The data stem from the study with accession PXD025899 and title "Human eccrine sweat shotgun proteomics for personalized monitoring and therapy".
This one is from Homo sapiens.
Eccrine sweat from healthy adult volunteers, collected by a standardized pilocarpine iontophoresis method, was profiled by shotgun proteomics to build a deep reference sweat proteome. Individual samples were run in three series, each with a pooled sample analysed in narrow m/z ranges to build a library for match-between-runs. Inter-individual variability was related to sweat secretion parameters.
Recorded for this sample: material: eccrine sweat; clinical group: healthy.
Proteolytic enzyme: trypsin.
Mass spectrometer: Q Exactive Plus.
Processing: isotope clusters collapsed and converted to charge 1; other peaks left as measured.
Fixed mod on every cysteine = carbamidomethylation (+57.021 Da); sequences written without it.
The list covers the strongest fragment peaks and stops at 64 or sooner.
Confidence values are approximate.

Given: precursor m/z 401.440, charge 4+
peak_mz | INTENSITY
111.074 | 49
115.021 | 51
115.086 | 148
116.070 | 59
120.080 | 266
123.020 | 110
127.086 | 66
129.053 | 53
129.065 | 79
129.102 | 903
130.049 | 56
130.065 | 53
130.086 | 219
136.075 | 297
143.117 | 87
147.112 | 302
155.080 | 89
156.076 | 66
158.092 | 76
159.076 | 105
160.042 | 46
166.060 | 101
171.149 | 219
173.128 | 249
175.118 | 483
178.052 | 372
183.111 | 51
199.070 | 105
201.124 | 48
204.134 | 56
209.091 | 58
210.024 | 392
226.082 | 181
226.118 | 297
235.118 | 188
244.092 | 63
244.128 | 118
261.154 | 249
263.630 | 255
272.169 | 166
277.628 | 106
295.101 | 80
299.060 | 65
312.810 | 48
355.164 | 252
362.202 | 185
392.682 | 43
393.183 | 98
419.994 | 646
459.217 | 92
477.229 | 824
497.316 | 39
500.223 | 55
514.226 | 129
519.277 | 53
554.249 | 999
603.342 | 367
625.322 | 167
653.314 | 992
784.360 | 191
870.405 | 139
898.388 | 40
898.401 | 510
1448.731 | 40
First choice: MREHVMNEVDTNK
Posterior probability: 0.99
Chemical formula: C64H107N21O23S2; Bonds covered: 9 of 12; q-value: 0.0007; Protein: Nucleobindin-2 (NUCB2, P80303); Residues: 297-309; Protein's organism: Homo sapiens; Observed mass: 1601.731 Da; Residues the ladder does not order: M1-H4
Peak annotations: 129.102 is y1-H2O; 130.086 is y1-NH3; 147.112 is y1; 244.128 is y2-NH3; 261.154 is y2; 277.628 is b4^2+; 362.202 is y3; 392.682 is b6^2+; 459.217 is y4-H2O; 477.229 is y4; 514.226 is b8^2+; 554.249 is b4; 625.322 is a5; 653.314 is b5; 784.360 is b6; 870.405 is a7; 898.401 is b7